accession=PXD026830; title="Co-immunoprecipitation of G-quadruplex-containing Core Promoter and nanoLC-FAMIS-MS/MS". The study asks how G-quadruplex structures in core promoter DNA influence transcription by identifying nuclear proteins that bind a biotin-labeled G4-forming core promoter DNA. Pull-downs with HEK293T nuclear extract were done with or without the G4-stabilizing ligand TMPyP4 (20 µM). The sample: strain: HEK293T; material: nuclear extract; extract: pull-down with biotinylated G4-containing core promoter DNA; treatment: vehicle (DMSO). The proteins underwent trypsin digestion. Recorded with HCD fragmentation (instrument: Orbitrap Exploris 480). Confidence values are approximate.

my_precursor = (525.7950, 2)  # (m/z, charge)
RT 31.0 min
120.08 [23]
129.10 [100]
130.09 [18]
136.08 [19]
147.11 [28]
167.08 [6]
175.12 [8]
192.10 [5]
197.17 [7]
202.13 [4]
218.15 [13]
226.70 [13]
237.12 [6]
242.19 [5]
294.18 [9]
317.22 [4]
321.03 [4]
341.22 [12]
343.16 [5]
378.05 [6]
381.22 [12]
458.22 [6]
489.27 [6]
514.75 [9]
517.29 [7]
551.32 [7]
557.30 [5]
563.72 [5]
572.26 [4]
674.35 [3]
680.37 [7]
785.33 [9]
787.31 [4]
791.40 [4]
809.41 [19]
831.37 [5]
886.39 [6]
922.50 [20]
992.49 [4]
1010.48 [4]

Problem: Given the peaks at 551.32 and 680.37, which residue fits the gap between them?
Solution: Delta = 129.05; match: glutamate (E) (residue mass 129.04).

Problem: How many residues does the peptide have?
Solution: Residue count: 9.

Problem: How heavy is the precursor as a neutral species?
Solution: 1049.575 Da, from (m/z − 1.00728) × 2.

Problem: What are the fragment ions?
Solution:
y1-18	129.10
y1	147.11
imm F	120.08
y8	922.50
y7	809.41
y1-17	130.09
y3	381.22
y2	294.18
precursor-17(2+)	517.29
y6	680.37
y5	551.32
b2	242.19
y7-18	791.40

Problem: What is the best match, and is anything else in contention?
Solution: {"KLEEGISFK": 0.99}

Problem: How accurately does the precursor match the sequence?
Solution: Theoretical m/z = 525.7951, thus error = -0.3 ppm.

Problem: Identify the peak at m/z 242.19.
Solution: That peak, m/z 242.19, is b2: the first 2 residues (KL), charge 1+.